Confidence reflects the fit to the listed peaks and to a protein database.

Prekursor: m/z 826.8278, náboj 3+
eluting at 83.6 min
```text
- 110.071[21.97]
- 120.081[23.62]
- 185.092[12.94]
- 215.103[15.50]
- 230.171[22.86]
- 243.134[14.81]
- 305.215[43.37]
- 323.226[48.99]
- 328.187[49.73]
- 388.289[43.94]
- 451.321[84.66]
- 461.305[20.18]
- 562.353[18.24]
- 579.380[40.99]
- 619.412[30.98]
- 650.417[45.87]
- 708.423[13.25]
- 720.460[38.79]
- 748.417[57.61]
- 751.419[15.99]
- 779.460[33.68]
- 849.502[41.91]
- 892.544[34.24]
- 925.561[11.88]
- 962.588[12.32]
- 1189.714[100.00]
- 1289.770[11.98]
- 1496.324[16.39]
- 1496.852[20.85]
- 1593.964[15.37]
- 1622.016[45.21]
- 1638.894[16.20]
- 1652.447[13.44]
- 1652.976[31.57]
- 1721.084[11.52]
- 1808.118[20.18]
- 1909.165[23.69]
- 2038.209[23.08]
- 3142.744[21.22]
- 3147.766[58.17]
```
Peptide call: VDIIETSVK(+304.21)PSILEAQK(+304.21)
Assignment confidence: 99%
Also possible: none found
Precursor mass error: +0.6 ppm
Intensity explained: 57%
Protein's organism: Rattus norvegicus
Observed mass: 2477.462 Da
Order taken from the database: V1-D2, P10-I12
Peak annotations: 451.321 (y1); 579.380 (y2); 650.417 (y3); 779.460 (y4); 892.544 (y5); 1189.714 (y8); 1622.016 (y9); 1721.084 (y10); 1808.118 (y11); 1909.165 (y12); 2038.209 (y13); 215.103 (b2); 328.187 (b3); 1289.770 (b9); 562.353 (y2-NH3); 185.092 (int(PS)); 243.134 (int(IE)); 619.412 (int(SVK(+304.21))); 720.460 (int(TSVK(+304.21))); 305.215 (intact tag)

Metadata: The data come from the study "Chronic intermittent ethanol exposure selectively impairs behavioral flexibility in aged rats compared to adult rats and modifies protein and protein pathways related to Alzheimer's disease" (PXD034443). This sample is of Rattus norvegicus origin. Cleaved with trypsin. The spectra were recorded on Q Exactive HF.